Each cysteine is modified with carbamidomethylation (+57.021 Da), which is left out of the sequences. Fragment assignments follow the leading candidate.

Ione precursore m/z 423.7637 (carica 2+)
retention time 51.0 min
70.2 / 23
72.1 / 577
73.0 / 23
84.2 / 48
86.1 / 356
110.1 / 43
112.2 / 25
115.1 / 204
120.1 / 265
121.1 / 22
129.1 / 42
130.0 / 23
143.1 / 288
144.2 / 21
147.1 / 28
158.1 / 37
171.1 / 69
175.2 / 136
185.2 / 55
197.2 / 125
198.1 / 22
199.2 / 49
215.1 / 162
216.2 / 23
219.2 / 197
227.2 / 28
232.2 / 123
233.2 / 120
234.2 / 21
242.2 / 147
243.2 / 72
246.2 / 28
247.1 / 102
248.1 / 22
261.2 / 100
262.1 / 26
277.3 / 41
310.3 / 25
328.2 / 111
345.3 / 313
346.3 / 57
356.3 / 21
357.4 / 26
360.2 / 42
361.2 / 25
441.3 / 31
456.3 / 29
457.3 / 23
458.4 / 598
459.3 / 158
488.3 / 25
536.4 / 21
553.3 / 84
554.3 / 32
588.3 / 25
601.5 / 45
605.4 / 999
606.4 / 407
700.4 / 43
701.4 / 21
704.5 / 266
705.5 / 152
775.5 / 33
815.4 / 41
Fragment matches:
- y_1, 175.2
- y_2, 232.2
- y_3, 345.3
- y_4, 458.4
- y_5, 605.4
- y_6, 704.5
- y_7, 775.5
- b_2, 143.1
- b_3, 242.2
- y_2-17, 215.1
- y_3-17, 328.2
- y_4-17, 441.3
- y_5-17, 588.3
- a_2, 115.1
- imm. V, 72.1
- imm. L/I, 86.1
- imm. F, 120.1
- y_4+i, 459.3
- y_5+i, 606.4
- y_6+i, 705.5
Leading candidate: AAVFIIGR, 0.99
Theoretical neutral mass: 845.5123 Da
Precursor error: +0.6 ppm
Bonds covered: 7 of 7
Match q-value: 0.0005
Stretches of unproven order: none

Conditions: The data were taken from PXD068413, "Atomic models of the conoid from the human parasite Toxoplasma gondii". Derived from Toxoplasma gondii. Digestion of the proteins employed trypsin. Acquisition instrument: Orbitrap Eclipse. Fragment m/z values are accurate only to about 0.5.